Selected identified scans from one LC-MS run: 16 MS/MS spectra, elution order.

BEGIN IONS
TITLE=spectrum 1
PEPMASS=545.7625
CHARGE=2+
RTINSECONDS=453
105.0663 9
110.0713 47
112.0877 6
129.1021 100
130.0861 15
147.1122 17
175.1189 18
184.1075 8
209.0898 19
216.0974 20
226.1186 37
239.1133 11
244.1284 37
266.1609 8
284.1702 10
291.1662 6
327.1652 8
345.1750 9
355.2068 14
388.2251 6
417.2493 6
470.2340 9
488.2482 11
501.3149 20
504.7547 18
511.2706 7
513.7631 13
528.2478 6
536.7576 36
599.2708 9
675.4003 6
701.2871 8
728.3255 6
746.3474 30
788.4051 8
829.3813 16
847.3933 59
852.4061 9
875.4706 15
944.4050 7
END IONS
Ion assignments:
147.1122 y(1) +K
284.1702 y(2) +H
355.2068 y(3) +A
470.2340 y(4) +D
599.2708 y(5) +E
746.3474 y(6) +F
847.3933 y(7) +T
488.2482 y(8)++ +K
244.1284 b(2) +DK
345.1750 b(3) +T
944.4050 b(8)
129.1021 y(1)-H2O
130.0861 y(1)-NH3
266.1609 y(2)-H2O
728.3255 y(6)-H2O
829.3813 y(7)-H2O
226.1186 b(2)-H2O
327.1652 b(3)-H2O
536.7576 p-H2O++
110.0713 imm H
Ranked matches: {"DKTFEDAHK": 0.99}
Elemental formula: C47H71N13O17 | Neutral mass: 1089.510 Da | Residues the ladder does not order: none

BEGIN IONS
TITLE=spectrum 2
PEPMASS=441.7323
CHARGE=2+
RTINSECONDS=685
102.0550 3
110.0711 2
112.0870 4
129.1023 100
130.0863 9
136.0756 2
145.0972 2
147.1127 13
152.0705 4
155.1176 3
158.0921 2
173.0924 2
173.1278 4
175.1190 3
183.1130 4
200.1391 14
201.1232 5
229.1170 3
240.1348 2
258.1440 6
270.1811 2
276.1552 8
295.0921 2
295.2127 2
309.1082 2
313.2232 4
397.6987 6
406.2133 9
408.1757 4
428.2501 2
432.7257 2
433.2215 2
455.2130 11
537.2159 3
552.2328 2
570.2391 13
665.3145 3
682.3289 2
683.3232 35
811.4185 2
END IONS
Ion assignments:
147.1127 y(1) +K
276.1552 y(2) +E
129.1023 y(1)-H2O
130.0863 y(1)-NH3
258.1440 y(2)-H2O
537.2159 y(4)-NH3
432.7257 p-H2O++
433.2215 p-NH3++
102.0550 imm E
136.0756 imm Y
Ranked matches: {"KISDYEK": 0.90}
Elemental formula: C39H63N9O14 | Neutral mass: 881.450 Da | Residues the ladder does not order: K1-Y5

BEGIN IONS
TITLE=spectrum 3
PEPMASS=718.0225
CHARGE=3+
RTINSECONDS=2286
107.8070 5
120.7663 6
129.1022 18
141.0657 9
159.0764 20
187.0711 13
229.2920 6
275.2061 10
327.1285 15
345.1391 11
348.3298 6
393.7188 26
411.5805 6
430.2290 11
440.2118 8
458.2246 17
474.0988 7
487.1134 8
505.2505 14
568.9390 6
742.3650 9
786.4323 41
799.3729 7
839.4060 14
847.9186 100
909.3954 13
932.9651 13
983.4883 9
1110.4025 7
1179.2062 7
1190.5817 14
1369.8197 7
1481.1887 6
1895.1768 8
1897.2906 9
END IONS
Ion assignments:
275.2061 y(2) +KK
786.4323 y(7)
393.7188 y(7)++
1190.5817 y(11)
742.3650 y(14)++ +GHV
847.9186 y(16)++ +PN
932.9651 y(18)++ +GL
983.4883 y(19)++ +T
187.0711 b(2) +AD
345.1391 b(4) +TG
458.2246 b(5) +L
129.1022 y(1)-H2O
839.4060 y(16)-NH3++
327.1285 b(4)-H2O
440.2118 b(5)-H2O
159.0764 a(2)
430.2290 a(5)
505.2505 internal PNGHV
Ranked matches: {"ADTGLPNGHVSSTEPGEEVKK": 0.90}
Elemental formula: C90H146N26O35 | Neutral mass: 2151.046 Da | Residues the ladder does not order: A1-D2, P6-N7, G8-V10, S11-E14, P15-V19

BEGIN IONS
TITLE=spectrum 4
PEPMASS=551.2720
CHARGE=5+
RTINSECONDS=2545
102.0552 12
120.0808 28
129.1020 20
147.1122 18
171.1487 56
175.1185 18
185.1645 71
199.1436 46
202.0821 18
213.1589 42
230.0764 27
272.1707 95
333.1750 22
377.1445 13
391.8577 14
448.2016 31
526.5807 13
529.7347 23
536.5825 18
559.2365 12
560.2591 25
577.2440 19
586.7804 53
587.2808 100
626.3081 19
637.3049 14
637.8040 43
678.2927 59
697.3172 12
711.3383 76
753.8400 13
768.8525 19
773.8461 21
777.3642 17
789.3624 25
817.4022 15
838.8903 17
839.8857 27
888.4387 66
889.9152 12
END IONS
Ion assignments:
147.1122 y(1) +K
333.1750 y(3) +GE
448.2016 y(4) +D
577.2440 y(5) +E
678.2927 y(6) +T
777.3642 y(7) +V
199.1436 b(2) +VV
626.3081 b(18)+++
129.1020 y(1)-H2O
559.2365 y(5)-H2O
171.1487 a(2)
102.0552 imm E
Ranked matches: {"VVTPGEDKKAEGENHVDAVVTEDGEK": 0.90}
Elemental formula: C115H186N32O46 | Neutral mass: 2751.324 Da | Residues the ladder does not order: T3-A18, G24-E25

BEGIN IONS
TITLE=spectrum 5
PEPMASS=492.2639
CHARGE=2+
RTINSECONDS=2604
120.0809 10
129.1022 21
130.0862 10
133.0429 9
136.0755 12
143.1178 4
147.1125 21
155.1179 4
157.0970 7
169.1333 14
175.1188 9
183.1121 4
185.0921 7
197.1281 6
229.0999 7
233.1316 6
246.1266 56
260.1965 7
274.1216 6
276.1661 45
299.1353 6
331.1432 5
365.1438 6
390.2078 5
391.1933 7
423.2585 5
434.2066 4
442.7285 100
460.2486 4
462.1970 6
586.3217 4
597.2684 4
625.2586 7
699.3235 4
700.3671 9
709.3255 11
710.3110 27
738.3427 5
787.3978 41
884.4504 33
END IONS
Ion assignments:
147.1125 y(1) +K
260.1965 y(2) +L
423.2585 y(3) +Y
586.3217 y(4) +Y
700.3671 y(5) +N
787.3978 y(6) +S
884.4504 y(7) +P
442.7285 y(7)++
197.1281 b(2) +VP
129.1022 y(1)-H2O
130.0862 y(1)-NH3
169.1333 a(2)
157.0970 internal PS-CO
185.0921 internal PS
299.1353 internal PSN
365.1438 internal SNY
462.1970 internal PSNY
625.2586 internal PSNYY
738.3427 internal PSNYYL
136.0755 imm Y
Ranked matches: {"VPSNYYLK": 0.99}
Elemental formula: C47H70N10O13 | Neutral mass: 982.513 Da | Residues the ladder does not order: none

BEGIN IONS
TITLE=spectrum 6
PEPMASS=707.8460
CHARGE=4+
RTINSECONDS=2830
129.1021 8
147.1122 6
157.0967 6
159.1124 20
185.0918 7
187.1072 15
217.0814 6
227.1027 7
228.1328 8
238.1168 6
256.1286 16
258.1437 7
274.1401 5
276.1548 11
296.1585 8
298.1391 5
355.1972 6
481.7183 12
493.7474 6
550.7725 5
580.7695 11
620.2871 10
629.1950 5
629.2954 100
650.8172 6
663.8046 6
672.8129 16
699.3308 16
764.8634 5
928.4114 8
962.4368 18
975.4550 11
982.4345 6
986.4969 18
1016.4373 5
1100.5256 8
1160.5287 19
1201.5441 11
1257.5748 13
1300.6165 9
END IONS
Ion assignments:
147.1122 y(1) +K
276.1548 y(2) +E
962.4368 y(8)
481.7183 y(8)++
1160.5287 y(10) +PT
580.7695 y(10)++
1257.5748 y(11) +P
629.2954 y(11)++
672.8129 y(12)++ +S
764.8634 y(14)++ +IA
187.1072 b(2) +VS
274.1401 b(3) +S
975.4550 b(9)
1201.5441 b(11) +PE
1300.6165 b(12) +V
650.8172 b(12)++
129.1021 y(1)-H2O
258.1437 y(2)-H2O
620.2871 y(11)-H2O++
663.8046 y(12)-H2O++
699.3308 y(13)-H2O++
256.1286 b(3)-H2O
355.1972 b(4)-H2O
159.1124 a(2)
157.0967 internal SP-CO
185.0918 internal SP
217.0814 internal SE
227.1027 internal EP
296.1585 internal PPT
298.1391 internal PAE
Ranked matches: {"VSSVSEEKEPEVIASPPTPAEHHDEK": 0.90}
Elemental formula: C121H190N32O46 | From protein: Uncharacterized protein (MARPO_0081s0068, A0A2R6WKH0) | Neutral mass: 2827.355 Da | Residues the ladder does not order: V1-S2, V4-E9, P10-E11, I13-A14, P17-T18, P19-D24

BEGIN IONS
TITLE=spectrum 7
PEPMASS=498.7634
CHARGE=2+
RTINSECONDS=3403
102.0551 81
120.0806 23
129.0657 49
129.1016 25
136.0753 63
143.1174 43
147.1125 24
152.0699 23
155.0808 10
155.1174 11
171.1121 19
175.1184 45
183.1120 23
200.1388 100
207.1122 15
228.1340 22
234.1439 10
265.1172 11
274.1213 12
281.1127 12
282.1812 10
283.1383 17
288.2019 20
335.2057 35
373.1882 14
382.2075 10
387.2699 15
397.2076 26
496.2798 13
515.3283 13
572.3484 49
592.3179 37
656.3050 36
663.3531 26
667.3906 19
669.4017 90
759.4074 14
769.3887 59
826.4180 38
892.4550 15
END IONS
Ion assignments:
147.1125 y(1) +K
234.1439 y(2) +S
397.2076 y(3) +Y
496.2798 y(4) +V
656.3050 y(5) +C[Carbamidomethyl]
769.3887 y(6) +L
228.1340 b(2) +NL
129.1016 y(1)-H2O
200.1388 a(2)
373.1882 internal LC[Carbamidomethyl]V
136.0753 imm Y
Ranked matches: {"NLLC[Carbamidomethyl]VYSK": 0.99}
Elemental formula: C44H73N11O13S | Neutral mass: 995.512 Da | Residues the ladder does not order: N1-L2

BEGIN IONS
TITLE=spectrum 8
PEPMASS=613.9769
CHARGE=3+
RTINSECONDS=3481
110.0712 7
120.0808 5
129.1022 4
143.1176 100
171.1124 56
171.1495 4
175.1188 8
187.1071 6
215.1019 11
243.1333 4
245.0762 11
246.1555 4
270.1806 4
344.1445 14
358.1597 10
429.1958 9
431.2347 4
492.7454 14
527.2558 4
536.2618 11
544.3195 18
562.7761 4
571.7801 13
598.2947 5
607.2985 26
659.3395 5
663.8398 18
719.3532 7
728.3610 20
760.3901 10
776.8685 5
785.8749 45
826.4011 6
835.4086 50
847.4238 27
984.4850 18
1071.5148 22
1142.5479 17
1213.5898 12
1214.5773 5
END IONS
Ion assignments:
175.1188 y(1) +R
431.2347 y(3) +QQ
544.3195 y(4) +L
659.3395 y(5) +D
760.3901 y(6) +T
847.4238 y(7) +S
984.4850 y(8) +H
492.7454 y(8)++
1071.5148 y(9) +S
536.2618 y(9)++
1142.5479 y(10) +A
571.7801 y(10)++
1213.5898 y(11) +A
607.2985 y(11)++
663.8398 y(12)++ +L
728.3610 y(13)++ +E
785.8749 y(14)++ +D
835.4086 y(15)++ +V
171.1124 b(2) +AV
270.1806 b(3) +V
527.2558 y(9)-H2O++
562.7761 y(10)-H2O++
598.2947 y(11)-H2O++
719.3532 y(13)-H2O++
776.8685 y(14)-H2O++
826.4011 y(15)-H2O++
143.1176 a(2)
187.1071 internal VD-CO
215.1019 internal VD
243.1333 internal EL
245.0762 internal DE
344.1445 internal VDE
358.1597 internal DEL
429.1958 internal DELA
110.0712 imm H
Ranked matches: {"AVVDELAASHSTDLQQR": 0.99}
Elemental formula: C76H126N24O29 | Neutral mass: 1838.909 Da | Residues the ladder does not order: A1-V2

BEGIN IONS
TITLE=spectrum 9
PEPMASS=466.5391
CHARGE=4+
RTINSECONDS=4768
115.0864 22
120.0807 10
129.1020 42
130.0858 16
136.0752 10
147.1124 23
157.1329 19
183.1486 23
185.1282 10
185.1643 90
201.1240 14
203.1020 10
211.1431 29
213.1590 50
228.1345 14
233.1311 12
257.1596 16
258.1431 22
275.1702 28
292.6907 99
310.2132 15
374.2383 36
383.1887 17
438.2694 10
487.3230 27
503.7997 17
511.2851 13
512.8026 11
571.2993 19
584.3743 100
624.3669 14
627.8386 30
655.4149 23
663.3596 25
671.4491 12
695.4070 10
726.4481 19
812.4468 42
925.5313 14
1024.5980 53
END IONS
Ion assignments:
147.1124 y(1) +K
275.1702 y(2) +Q
374.2383 y(3) +V
487.3230 y(4) +L
584.3743 y(5) +P
292.6907 y(5)++
655.4149 y(6) +A
726.4481 y(7) +A
213.1590 b(2) +VL
1024.5980 b(10)
512.8026 b(10)++
129.1020 y(1)-H2O
130.0858 y(1)-NH3
257.1596 y(2)-H2O
258.1431 y(2)-NH3
503.7997 b(10)-H2O++
185.1643 a(2)
157.1329 internal IA-CO
183.1486 internal PL-CO
185.1282 internal IA
201.1240 internal TV
203.1020 internal TT
211.1431 internal PL
228.1345 internal VQ
310.2132 internal PLV
383.1887 internal PGID
438.2694 internal PLVQ
Ranked matches: {"VLTTVKPGIDIAAPLVQK": 0.99}
Elemental formula: C86H151N21O24 | Neutral mass: 1862.127 Da | Residues the ladder does not order: V1-L2, T3-D10

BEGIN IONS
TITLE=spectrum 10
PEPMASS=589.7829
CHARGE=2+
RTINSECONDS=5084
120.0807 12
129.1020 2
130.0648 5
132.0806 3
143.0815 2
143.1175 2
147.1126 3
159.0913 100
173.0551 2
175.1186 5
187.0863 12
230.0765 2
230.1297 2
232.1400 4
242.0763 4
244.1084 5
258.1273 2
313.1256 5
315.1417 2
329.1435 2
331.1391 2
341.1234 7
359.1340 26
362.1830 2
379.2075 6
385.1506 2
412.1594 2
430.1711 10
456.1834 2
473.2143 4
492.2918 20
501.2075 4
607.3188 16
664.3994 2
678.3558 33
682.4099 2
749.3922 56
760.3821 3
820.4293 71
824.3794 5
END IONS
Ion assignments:
175.1186 y(1) +R
232.1400 y(2) +G
379.2075 y(3) +F
492.2918 y(4) +I
607.3188 y(5) +D
678.3558 y(6) +A
749.3922 y(7) +A
820.4293 y(8) +A
173.0551 b(2) +DG
359.1340 b(3) +W
430.1711 b(4) +A
501.2075 b(5) +A
362.1830 y(3)-NH3
341.1234 b(3)-H2O
412.1594 b(4)-H2O
331.1391 a(3)
473.2143 a(5)
143.0815 internal AA
244.1084 internal GW
315.1417 internal GWA
329.1435 internal AAAD
120.0807 imm F
159.0913 imm W
Ranked matches: {"DGWAAADIFGR": 0.99}
Elemental formula: C53H75N15O16 | From protein: Inosine-5'-monophosphate dehydrogenase (AXG93_4201s1090, A0A176WAX8) | Protein positions: 12-22 | Neutral mass: 1177.551 Da | Residues the ladder does not order: D1-G2

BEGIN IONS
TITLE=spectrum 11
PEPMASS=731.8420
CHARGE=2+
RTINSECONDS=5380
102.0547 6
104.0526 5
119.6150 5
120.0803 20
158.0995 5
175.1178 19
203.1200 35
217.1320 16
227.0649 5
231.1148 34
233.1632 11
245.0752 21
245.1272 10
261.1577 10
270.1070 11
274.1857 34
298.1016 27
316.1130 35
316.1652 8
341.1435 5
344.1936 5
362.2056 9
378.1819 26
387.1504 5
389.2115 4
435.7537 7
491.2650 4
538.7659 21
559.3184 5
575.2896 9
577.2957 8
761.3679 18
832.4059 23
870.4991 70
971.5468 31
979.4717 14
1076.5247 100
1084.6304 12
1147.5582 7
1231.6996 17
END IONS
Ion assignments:
175.1178 y(1) +R
274.1857 y(2) +V
389.2115 y(3) +D
575.2896 y(4) +W
761.3679 y(5) +W
832.4059 y(6) +A
979.4717 y(7) +F
1076.5247 y(8) +P
538.7659 y(8)++
1147.5582 y(9) +A
245.0752 b(2) +ED
316.1130 b(3) +A
387.1504 b(4) +A
227.0649 b(2)-H2O
298.1016 b(3)-H2O
102.0547 a(1)
217.1320 internal PF-CO
245.1272 internal PF
316.1652 internal APF
120.0803 imm F
Ranked matches: {"EDAAPFAWWDVR": 0.99}
Elemental formula: C69H91N17O19 | From protein: Protein NEOXANTHIN-DEFICIENT 1 (Mp_1g14820, A0AAF6AQ93) | Protein positions: 128-139 | Neutral mass: 1461.669 Da | Residues the ladder does not order: E1-D2

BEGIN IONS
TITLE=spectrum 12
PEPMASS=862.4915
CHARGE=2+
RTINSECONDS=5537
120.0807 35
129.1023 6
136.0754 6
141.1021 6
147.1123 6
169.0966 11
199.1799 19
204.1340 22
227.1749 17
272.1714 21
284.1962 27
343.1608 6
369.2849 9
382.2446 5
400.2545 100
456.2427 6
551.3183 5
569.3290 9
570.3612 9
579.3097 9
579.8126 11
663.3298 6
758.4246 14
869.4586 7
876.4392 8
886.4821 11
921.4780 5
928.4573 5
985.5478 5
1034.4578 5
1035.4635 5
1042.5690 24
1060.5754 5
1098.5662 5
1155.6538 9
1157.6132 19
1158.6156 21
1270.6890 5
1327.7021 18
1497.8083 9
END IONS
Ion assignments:
147.1123 y(1) +K
204.1340 y(2) +G
400.2545 y(4) +PV
570.3612 y(6) +GI
758.4246 y(8) +GM
886.4821 y(9) +Q
985.5478 y(10) +V
1042.5690 y(11) +G
1155.6538 y(12) +L
1270.6890 y(13) +D
1327.7021 y(14) +G
1497.8083 y(16) +GL
227.1749 b(2) +IL
284.1962 b(3) +G
569.3290 b(6) +LGD
129.1023 y(1)-H2O
382.2446 y(4)-H2O
869.4586 y(9)-NH3
551.3183 b(6)-H2O
199.1799 a(2)
343.1608 internal GLGD
Ranked matches: {"ILGLGDLGVQGMGIPVGK": 0.99}
Elemental formula: C77H134N20O22S | Neutral mass: 1722.968 Da | Residues the ladder does not order: G11-M12, G13-I14, P15-V16

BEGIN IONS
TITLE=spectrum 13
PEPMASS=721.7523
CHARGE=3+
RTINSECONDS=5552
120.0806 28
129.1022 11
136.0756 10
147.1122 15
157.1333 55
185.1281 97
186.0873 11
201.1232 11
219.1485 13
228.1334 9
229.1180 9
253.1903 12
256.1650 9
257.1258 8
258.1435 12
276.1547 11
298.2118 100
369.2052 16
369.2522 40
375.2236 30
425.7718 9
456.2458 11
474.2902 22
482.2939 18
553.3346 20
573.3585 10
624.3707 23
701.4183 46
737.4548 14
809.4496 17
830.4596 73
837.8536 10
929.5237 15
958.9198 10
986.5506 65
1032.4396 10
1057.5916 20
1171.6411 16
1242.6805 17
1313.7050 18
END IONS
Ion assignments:
147.1122 y(1) +K
276.1547 y(2) +E
375.2236 y(3) +V
474.2902 y(4) +V
573.3585 y(5) +V
701.4183 y(7) +GA
830.4596 y(8) +E
929.5237 y(9) +V
986.5506 y(10) +G
1057.5916 y(11) +A
1313.7050 y(14) +AAN
185.1281 b(2) +AL
298.2118 b(3) +L
369.2522 b(4) +A
624.3707 b(7) +PAS
737.4548 b(8) +L
129.1022 y(1)-H2O
258.1435 y(2)-H2O
157.1333 a(2)
186.0873 internal AN
201.1232 internal SL
228.1334 internal AGV
229.1180 internal VE
256.1650 internal IAA
257.1258 internal AAN
482.2939 internal PASLI
553.3346 internal PASLIA
Ranked matches: {"ALLAPASLIAANAGVEGAVVVEK": 0.99}
Elemental formula: C97H167N25O30 | From protein: RuBisCO large subunit-binding protein subunit alpha, chloroplastic (AXG93_509s1240, A0A176WBB0) | Protein positions: 511-533 | Neutral mass: 2162.235 Da | Residues the ladder does not order: A1-L2, P5-S7, A10-N12, G17-A18

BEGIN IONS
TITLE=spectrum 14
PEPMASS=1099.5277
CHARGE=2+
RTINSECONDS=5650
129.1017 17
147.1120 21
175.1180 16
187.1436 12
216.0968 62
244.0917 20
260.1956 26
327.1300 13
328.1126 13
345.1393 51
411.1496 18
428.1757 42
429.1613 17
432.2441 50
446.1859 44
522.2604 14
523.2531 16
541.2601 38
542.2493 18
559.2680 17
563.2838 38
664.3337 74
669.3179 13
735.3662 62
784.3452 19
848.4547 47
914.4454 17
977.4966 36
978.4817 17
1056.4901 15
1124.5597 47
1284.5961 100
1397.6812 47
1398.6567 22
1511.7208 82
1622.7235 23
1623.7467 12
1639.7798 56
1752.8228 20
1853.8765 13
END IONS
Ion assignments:
147.1120 y(1) +K
260.1956 y(2) +L
432.2441 y(4) +GD
563.2838 y(5) +M
664.3337 y(6) +T
735.3662 y(7) +A
848.4547 y(8) +L
977.4966 y(9) +E
1124.5597 y(10) +F
1284.5961 y(11) +C[Carbamidomethyl]
1397.6812 y(12) +L
1511.7208 y(13) +N
1639.7798 y(14) +Q
216.0968 b(2) +TN
345.1393 b(3) +E
446.1859 b(4) +T
559.2680 b(5) +L
914.4454 b(8) +QNL
129.1017 y(1)-H2O
327.1300 b(3)-H2O
328.1126 b(3)-NH3
428.1757 b(4)-H2O
429.1613 b(4)-NH3
541.2601 b(5)-H2O
542.2493 b(5)-NH3
669.3179 b(6)-H2O
784.3452 b(7)-NH3
244.0917 internal NE
Ranked matches: {"TNETLQNLC[Carbamidomethyl]FELATMGDLK": 0.99}
Elemental formula: C93H152N24O33S2 | From protein: Coatomer subunit beta (AXG93_369s1130, A0A176VSJ2) | Protein positions: 757-775 | Neutral mass: 2197.041 Da | Residues the ladder does not order: T1-N2, G16-D17

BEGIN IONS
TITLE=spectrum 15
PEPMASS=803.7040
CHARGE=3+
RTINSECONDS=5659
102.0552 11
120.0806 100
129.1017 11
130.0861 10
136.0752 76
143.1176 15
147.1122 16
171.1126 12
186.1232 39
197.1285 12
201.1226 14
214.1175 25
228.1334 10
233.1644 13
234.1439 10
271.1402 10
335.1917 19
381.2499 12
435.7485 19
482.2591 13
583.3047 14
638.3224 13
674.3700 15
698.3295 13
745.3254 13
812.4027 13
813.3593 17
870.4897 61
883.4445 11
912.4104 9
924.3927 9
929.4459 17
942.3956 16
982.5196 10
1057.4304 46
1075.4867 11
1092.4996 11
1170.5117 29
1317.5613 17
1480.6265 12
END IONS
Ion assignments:
147.1122 y(1) +K
234.1439 y(2) +S
335.1917 y(3) +T
482.2591 y(4) +F
583.3047 y(5) +T
698.3295 y(6) +D
813.3593 y(7) +D
942.3956 y(8) +E
1057.4304 y(9) +D
1170.5117 y(10) +L
1480.6265 y(12) +YF
214.1175 b(2) +NV
271.1402 b(3) +G
745.3254 b(9)
929.4459 b(11) +LA
1092.4996 b(12) +Y
129.1017 y(1)-H2O
130.0861 y(1)-NH3
924.3927 y(8)-H2O
912.4104 b(11)-NH3
1075.4867 b(12)-NH3
186.1232 a(2)
102.0552 imm E
120.0806 imm F
136.0752 imm Y
Ranked matches: {"NVGAGMTGGLAYFLDEDDTFTSK": 0.99}
Elemental formula: C105H157N25O38S | From protein: glutamate synthase (ferredoxin) (AXG93_3217s1470, A0A176VWF3) | Protein positions: 1539-1561 | Neutral mass: 2408.090 Da | Residues the ladder does not order: N1-V2, A4-G9, L10-A11
Further peaks fit a co-eluting peptide: AVGDQVLEAVTTENLPVLAVDEK, charge 3, m/z 804.10; its peaks: b(2) 171.1126, b(3) 228.1334, y(6) 674.3700, y(8) 870.4897, b(9) 883.4445, b(10) 982.5196

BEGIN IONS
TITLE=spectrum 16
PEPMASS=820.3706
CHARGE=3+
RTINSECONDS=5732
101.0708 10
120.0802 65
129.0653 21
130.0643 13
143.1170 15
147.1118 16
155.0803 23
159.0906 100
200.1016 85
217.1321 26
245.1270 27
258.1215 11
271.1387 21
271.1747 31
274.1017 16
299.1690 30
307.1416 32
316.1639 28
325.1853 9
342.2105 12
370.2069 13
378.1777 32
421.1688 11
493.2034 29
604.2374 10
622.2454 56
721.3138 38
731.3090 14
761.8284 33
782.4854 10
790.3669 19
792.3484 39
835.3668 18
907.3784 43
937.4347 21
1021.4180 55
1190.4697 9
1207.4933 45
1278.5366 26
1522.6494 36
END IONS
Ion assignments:
147.1118 y(1) +K
307.1416 y(2) +C[Carbamidomethyl]
378.1777 y(3) +A
493.2034 y(4) +D
622.2454 y(5) +E
721.3138 y(6) +V
792.3484 y(7) +A
907.3784 y(8) +D
1021.4180 y(9) +N
1207.4933 y(10) +W
1278.5366 y(11) +A
1522.6494 y(13) +PF
761.8284 y(13)++
835.3668 y(14)++ +F
129.0653 b(2) +GA
200.1016 b(3) +A
299.1690 b(4) +V
370.2069 b(5) +A
790.3669 b(9)
937.4347 b(10) +F
604.2374 y(5)-H2O
1190.4697 y(10)-NH3
101.0708 a(2)
271.1747 a(4)
342.2105 a(5)
217.1321 internal FP-CO
245.1270 internal FP
258.1215 internal AW
274.1017 internal ASD
316.1639 internal PFA
421.1688 internal SDAF
731.3090 internal PFAWND
120.0802 imm F
159.0906 imm W
Ranked matches: {"GAAVASDAFFPFAWNDAVEDAC[Carbamidomethyl]K": 0.99}
Elemental formula: C111H155N27O35S | Neutral mass: 2458.090 Da | Residues the ladder does not order: G1-A2, S6-F9, P11-F12

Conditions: The analysed material came from Marchantia polymorpha. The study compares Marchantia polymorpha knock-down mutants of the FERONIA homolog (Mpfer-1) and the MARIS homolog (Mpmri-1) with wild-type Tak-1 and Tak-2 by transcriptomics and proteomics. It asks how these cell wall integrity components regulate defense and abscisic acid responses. The sample: run type: fraction series; material: thallus with rhizoids; pooled conditions: Tak-1, Tak-2, Mpfer-1, Mpmri-1; extract: strong cation exchange fractionation; fraction: SCX fraction 7. The peptides come from proteins digested with trypsin. Note that the data were acquired on Q Exactive Plus with HCD fragmentation.